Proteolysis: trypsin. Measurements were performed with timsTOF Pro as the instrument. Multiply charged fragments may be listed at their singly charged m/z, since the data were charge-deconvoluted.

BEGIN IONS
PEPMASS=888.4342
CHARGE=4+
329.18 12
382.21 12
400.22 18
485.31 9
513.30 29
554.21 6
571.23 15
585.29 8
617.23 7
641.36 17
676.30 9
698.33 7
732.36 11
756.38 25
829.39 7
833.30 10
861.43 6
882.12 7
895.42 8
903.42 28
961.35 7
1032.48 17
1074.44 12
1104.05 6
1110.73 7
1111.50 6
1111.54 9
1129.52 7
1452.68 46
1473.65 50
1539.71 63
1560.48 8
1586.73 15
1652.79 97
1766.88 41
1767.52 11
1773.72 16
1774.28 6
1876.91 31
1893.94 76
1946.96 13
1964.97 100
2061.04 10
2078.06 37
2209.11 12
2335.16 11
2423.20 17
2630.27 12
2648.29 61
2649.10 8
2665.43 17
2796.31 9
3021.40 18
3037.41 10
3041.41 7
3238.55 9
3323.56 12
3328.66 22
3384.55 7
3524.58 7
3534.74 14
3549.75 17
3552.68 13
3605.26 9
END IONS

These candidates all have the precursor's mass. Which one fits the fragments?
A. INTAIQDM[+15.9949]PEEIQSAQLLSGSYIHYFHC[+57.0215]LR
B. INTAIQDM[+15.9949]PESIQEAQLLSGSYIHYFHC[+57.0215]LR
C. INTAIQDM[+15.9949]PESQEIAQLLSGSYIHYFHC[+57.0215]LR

Candidate C: INTAIQDM[+15.9949]PESQEIAQLLSGSYIHYFHC[+57.0215]LR. Series b and y, matched ions: 20 for A, 22 for B and 24 for C.

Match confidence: confident, 99%
Annotation:
  329.18 b3
  382.21 b4-H2O
  400.22 b4
  485.31 a5
  513.30 b5
  571.23 internal-PESQE
  585.29 y4
  641.36 b6
  698.33 y10^2
  732.36 y5
  756.38 b7
  895.42 y6
  903.42 b8
  1032.48 y7
  1104.05 y18^2
  1111.50 b10-H2O
  1129.52 b10
  1452.68 y11
  1473.65 b13
  1539.71 y12
  1586.73 b14
  1652.79 y13
  1876.91 y15-NH3
  1893.94 y15
  1946.96 y16-H2O
  1964.97 y16
  2061.04 y17-NH3
  2078.06 y17
  2335.16 y19
  2630.27 y22-H2O
  2648.29 y22
  3021.40 y25-NH3
  3323.56 y28